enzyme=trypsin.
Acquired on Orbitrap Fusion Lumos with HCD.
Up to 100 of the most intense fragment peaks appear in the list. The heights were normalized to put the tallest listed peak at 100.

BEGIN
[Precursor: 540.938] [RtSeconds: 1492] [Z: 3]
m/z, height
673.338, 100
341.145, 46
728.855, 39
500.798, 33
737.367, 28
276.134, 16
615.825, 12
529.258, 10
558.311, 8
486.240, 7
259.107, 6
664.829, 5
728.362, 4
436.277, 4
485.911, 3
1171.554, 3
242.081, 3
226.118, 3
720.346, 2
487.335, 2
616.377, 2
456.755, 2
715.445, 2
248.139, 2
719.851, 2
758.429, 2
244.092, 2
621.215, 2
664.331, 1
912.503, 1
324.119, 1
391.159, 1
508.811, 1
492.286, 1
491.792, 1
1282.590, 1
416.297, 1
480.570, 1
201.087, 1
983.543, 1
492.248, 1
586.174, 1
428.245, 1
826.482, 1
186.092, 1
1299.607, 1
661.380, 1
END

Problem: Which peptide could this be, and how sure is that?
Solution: {"FQDDDERVEAIKR": 0.99}

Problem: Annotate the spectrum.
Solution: 673.338 y11²⁺; 728.855 y12-NH3²⁺; 500.798 y8²⁺; 737.367 y12²⁺; 276.134 b2; 615.825 y10²⁺; 558.311 y9²⁺; 259.107 b2-NH3; 664.829 y11-NH3²⁺; 728.362 y12-H2O²⁺; 436.277 y7²⁺; 487.335 y4; 616.377 y5; 715.445 y6; 248.139 a2; 244.092 int QD; 621.215 b5; 664.331 y11-H2O²⁺; 391.159 b3; 492.286 y8-NH3²⁺; 491.792 y8-H2O²⁺; 416.297 y3; 201.087 int EA

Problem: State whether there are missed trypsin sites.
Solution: Yes: after R7 and K12 (2 in all).

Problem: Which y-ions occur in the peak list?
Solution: y3, y4, y5, y6, y7, y8, y9, y10, y11 and y12.